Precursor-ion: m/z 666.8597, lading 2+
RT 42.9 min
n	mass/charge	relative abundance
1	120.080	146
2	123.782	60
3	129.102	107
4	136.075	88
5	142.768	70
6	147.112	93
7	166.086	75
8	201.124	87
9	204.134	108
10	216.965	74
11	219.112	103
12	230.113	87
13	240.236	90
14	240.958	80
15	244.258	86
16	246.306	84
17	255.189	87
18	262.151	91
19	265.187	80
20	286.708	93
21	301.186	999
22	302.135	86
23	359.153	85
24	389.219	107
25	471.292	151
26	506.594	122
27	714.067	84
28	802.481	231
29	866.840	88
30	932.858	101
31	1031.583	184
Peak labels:
* 120.080 = immonium F
* 129.102 = y1-H2O
* 147.112 = y1
* 201.124 = int(VT)
* 204.134 = y2
* 219.112 = int(FA)
* 230.113 = int(TQ)
* 301.186 = y3
* 302.135 = b3
* 389.219 = int(FALG)
* 471.292 = y5
* 802.481 = y8
* 1031.583 = y10
ID: SDVTQFALGLPGK (very strong, 99%)
Modified residues: none
Calculated monoisotopic mass: 1331.7085 Da
Share of listed intensity explained: 62%
Taxon: Flavobacterium johnsoniae
Order not fixed by the main ion series: S1-V3, T4-Q5, F6-L8, G9-L10

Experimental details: The biological material was derived from Flavobacterium johnsoniae UW101. The sample: strain: UW101; extract: SDS-PAGE gel bands, trypsin digest. The digestion used trypsin. Which instrument? Orbitrap Fusion Lumos.